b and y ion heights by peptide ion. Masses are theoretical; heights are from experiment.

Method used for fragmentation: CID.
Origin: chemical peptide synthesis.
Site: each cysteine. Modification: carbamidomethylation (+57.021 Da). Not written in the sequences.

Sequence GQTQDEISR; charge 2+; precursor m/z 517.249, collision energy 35
```
175.119; 272 y1
186.087; 291 b2
262.151; 200 y2
287.135; 127 b3
374.185; 54 y6(2+)
375.235; 182 y3
415.194; 54 b4
424.709; 708 y7(2+)
488.738; 73 y8(2+)
504.278; 618 y4
530.221; 73 b5
619.305; 309 y5
659.263; 91 b6
747.363; 291 y6
772.347; 182 b7
848.411; 999 y7
859.379; 145 b8
```

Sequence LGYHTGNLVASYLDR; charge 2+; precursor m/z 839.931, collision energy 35
```
290.146; 59 y2
403.230; 88 y3
471.235; 206 b4
513.772; 88 b10(2+)
525.783; 59 y9(2+)
554.293; 147 y10(2+)
566.293; 206 y4
572.283; 294 b5
604.817; 59 y11(2+)
629.304; 88 b6
653.325; 411 y5
673.347; 970 y12(2+)
724.362; 764 y6
743.347; 206 b7
754.878; 176 y13(2+)
783.389; 294 y14(2+)
823.431; 970 y7
856.431; 264 b8
936.515; 206 y8
955.500; 470 b9
1026.537; 264 b10
1050.558; 206 y9
1107.579; 999 y10
1113.569; 88 b11
1208.627; 911 y11
1276.632; 88 b12
1345.686; 59 y12
1389.716; 118 b13
1504.743; 235 b14
```

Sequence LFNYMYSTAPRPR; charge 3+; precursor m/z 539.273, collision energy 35
```
261.160; 60 b2
298.685; 10 y5(2+)
375.203; 30 b3
392.725; 30 y7(2+)
474.257; 90 y8(2+)
621.308; 170 y10(2+)
669.307; 40 b5
678.330; 999 y11(2+)
751.864; 100 y12(2+)
```

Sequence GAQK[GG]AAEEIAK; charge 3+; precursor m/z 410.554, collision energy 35
```
129.066; 140 b2
147.113; 150 y1
166.121; 10 y3(2+)
218.150; 110 y2
250.135; 200 b4(2+)
257.124; 100 b3
285.653; 430 b5(2+)
295.163; 70 y5(2+)
321.172; 619 b6(2+)
331.234; 579 y3
366.200; 170 y7(2+)
385.693; 360 b7(2+)
450.215; 100 b8(2+)
460.277; 360 y4
487.269; 559 y8(2+)
499.262; 180 b4
506.757; 470 b9(2+)
542.275; 629 b10(2+)
551.299; 729 y9(2+)
570.299; 160 b5
586.817; 40 y10(2+)
589.319; 999 y5
641.337; 80 b6
660.356; 699 y6
731.393; 130 y7
770.379; 20 b7
899.422; 30 b8
```

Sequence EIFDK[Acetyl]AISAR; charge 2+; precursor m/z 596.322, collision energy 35
```
175.119; 30 y1
243.134; 50 b2
246.156; 90 y2
333.188; 999 y3
344.211; 20 y6(2+)
390.202; 20 b3
401.725; 40 y7(2+)
446.272; 290 y4
475.259; 450 y8(2+)
505.229; 30 b4
517.309; 330 y5
675.335; 50 b5
687.415; 100 y6
746.372; 90 b6
802.442; 150 y7
859.456; 230 b7
946.488; 50 b8
949.510; 250 y8
1017.525; 20 b9
```

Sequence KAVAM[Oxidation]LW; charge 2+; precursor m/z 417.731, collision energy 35
```
200.139; 20 b2
205.097; 420 y1
299.208; 160 b3
318.181; 519 y2
370.245; 100 b4
465.217; 80 y3
517.280; 539 b5
536.254; 170 y4
630.364; 999 b6
635.322; 40 y5
```

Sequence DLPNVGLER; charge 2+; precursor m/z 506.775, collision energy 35
```
229.118; 196 b2
304.162; 54 y2
392.719; 999 y7(2+)
417.246; 54 y3
449.261; 54 y8(2+)
474.267; 518 y4
539.282; 232 b5
573.336; 107 y5
596.304; 36 b6
687.378; 89 y6
709.388; 36 b7
784.431; 928 y7
838.430; 18 b8
```